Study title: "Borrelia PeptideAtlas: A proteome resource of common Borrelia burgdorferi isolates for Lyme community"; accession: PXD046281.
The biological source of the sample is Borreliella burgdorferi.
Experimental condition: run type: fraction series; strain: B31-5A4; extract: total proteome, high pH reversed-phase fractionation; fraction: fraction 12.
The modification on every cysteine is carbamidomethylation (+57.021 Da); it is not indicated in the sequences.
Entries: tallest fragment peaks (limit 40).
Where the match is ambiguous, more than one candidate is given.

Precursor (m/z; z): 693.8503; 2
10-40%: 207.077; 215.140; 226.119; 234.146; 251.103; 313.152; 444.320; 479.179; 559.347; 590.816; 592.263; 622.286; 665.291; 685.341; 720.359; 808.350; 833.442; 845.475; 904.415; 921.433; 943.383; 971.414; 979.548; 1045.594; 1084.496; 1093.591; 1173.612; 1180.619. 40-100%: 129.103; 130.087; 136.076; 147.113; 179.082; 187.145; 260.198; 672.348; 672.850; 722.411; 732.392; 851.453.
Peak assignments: 147.113 (y1), 260.198 (y2), 444.320 (y4), 559.347 (y5), 722.411 (y6), 851.453 (y7), 979.548 (y8), 1093.591 (y9), 1180.619 (y10), 590.816 (y10^2+), 129.103 (y1-H2O), 130.087 (y1-NH3), 833.442 (y7-H2O), 479.179 (internal EYDA), 136.076 (imm. Y)
Best candidate: [+42.0106]-YSNKEYDALIK picked at isotope +1 - very likely, 90%
Mods: acetylation on the N-terminus
Calculated monoisotopic mass: 1384.6874 Da
Matched intensity: 50%
Bond coverage: 9 of 10
Precursor neutral mass: 1385.686 Da (M+1 peak)
Order not fixed by the main ion series: A8-L9